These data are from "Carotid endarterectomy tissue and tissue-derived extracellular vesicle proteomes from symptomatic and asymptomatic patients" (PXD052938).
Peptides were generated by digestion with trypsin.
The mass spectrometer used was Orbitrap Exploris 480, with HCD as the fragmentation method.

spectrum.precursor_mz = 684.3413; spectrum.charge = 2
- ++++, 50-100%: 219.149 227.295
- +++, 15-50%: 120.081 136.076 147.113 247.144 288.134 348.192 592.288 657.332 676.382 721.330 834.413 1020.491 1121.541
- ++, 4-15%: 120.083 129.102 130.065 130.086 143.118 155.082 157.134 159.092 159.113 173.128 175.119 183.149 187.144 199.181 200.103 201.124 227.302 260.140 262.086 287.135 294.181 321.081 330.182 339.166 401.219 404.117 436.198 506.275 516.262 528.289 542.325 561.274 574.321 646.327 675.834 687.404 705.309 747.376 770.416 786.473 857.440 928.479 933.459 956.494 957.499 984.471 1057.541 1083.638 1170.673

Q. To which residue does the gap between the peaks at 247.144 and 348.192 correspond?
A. A difference of 101.048 is observed; it matches threonine (T), residue mass 101.048.

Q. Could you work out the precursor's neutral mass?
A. 1366.668 Da = 2 × (m/z − 1.00728).

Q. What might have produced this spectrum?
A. FVTWIEGVM[Oxidation]RN (prob. 99%)

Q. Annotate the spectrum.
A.
imm. F	120.081
imm. W	159.092
int. VT-CO	173.128
int. VT	201.124
a2	219.149
b2	247.144
y5-NH3++	288.134
b3-H2O	330.182
b3	348.192
int. TWI	401.219
y3	436.198
b4-H2O	516.262
y5-CH4SO	528.289
y9++	561.274
y5	592.288
y6-CH4SO	657.332
p-NH3++	675.834
y6	721.330
y7-CH4SO	770.416
y7	834.413
y8-CH4SO	956.494
y8-CH4SO M+1	957.499
y8	1020.491
y9-CH4SO	1057.541
y9	1121.541

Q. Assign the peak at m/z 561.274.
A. At m/z 561.274: y9++, corresponding to the last 9 residues (TWIEGVMRN), charge 2+.

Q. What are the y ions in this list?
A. y3, y5, y6, y7, y8 and y9.

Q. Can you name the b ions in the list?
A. b2 and b3.